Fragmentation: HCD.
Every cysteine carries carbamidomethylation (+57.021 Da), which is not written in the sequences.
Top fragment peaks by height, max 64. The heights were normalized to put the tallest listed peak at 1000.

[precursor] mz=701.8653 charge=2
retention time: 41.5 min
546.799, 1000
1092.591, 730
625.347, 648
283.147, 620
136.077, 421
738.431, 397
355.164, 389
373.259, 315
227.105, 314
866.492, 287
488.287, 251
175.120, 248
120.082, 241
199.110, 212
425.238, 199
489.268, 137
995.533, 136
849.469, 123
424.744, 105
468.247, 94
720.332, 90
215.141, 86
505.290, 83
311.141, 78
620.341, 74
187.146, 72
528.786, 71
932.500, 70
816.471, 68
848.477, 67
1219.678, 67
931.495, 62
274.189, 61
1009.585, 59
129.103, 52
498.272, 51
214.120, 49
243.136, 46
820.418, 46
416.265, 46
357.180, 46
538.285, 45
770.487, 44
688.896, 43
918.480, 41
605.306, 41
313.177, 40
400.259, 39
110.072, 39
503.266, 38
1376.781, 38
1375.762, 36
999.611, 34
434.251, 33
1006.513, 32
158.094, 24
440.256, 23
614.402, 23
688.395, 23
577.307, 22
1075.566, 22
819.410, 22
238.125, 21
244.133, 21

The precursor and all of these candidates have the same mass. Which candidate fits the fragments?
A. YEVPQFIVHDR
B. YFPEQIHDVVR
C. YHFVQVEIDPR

B - YFPEQIHDVVR. Tally of matched b and y ions: 1 for A, 13 for B and 1 for C.

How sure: 0.99
Peak assignments: 175.120 [y1], 274.189 [y2], 373.259 [y3], 488.287 [y4], 625.347 [y5], 313.177 [y5++], 738.431 [y6], 866.492 [y7], 995.533 [y8], 498.272 [y8++], 1092.591 [y9], 546.799 [y9++], 311.141 [b2], 158.094 [y1-NH3], 848.477 [y7-H2O], 849.469 [y7-NH3], 424.744 [y7-H2O++], 425.238 [y7-NH3++], 489.268 [y8-H2O++], 1075.566 [y9-NH3], 538.285 [y9-NH3++], 283.147 [a2], 199.110 [internal PE-CO], 227.105 [internal PE], 355.164 [internal PEQ], 468.247 [internal PEQI], 605.306 [internal PEQIH], 720.332 [internal PEQIHD], 110.072 [immonium H], 120.082 [immonium F], 136.077 [immonium Y]